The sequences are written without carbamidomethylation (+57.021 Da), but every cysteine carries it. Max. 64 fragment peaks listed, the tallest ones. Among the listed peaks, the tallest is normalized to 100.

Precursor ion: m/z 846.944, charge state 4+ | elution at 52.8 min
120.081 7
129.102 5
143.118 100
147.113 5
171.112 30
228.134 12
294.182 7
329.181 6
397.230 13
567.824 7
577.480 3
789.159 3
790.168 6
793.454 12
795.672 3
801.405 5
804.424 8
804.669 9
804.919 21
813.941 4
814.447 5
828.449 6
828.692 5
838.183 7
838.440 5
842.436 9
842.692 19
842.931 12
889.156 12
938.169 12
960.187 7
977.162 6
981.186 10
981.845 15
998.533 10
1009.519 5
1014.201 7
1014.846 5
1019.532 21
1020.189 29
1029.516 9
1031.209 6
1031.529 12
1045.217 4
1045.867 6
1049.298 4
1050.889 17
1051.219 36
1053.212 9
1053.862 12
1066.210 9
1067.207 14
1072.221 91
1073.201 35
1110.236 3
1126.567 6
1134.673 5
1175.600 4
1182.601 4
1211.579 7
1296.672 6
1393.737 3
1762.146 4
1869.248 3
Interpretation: GIGTDEFTLNRIM[+15.9949]VSRSEIDLLDIRTEFK [strong]
Chemical formula: C147H242N40O49S
Calculated monoisotopic mass: 3383.7395 Da
Protein match: Annexin A3 (ANXA3, P12429)
Taxon: Homo sapiens
Observed mass: 3383.747 Da
Ions assigned:
120.081 7 immonium F
129.102 5 y1-H2O
143.118 100 a2
147.113 5 y1
171.112 30 b2
228.134 12 b3
294.182 7 y2
329.181 6 b4
397.230 13 y6++
567.824 7 y9++
577.480 3 ?
789.159 3 ?
790.168 6 ?
793.454 12 y6
795.672 3 ?
801.405 5 ?
804.424 8 ?
804.669 9 ?
804.919 21 ?
813.941 4 ?
814.447 5 ?
828.449 6 ?
828.692 5 ?
838.183 7 ?
838.440 5 ?
842.436 9 parent-H2O++++
842.692 19 parent-NH3++++
842.931 12 ?
889.156 12 y22+++
938.169 12 y23+++
960.187 7 ?
977.162 6 ?
981.186 10 y24+++
981.845 15 ?
998.533 10 ?
1009.519 5 ?
1014.201 7 ?
1014.846 5 ?
1019.532 21 y25+++
1020.189 29 ?
1029.516 9 ?
1031.209 6 b27+++
1031.529 12 ?
1045.217 4 ?
1045.867 6 ?
1049.298 4 ?
1050.889 17 ?
1051.219 36 ?
1053.212 9 y26+++
1053.862 12 ?
1066.210 9 ?
1067.207 14 ?
1072.221 91 y27+++
1073.201 35 ?
1110.236 3 ?
1126.567 6 ?
1134.673 5 y9
1175.600 4 ?
1182.601 4 b21++
1211.579 7 ?
1296.672 6 b23++
1393.737 3 ?
1762.146 4 ?
1869.248 3 ?

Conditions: Sample: Homo sapiens. Enzyme: trypsin. Fragmentation was carried out by HCD.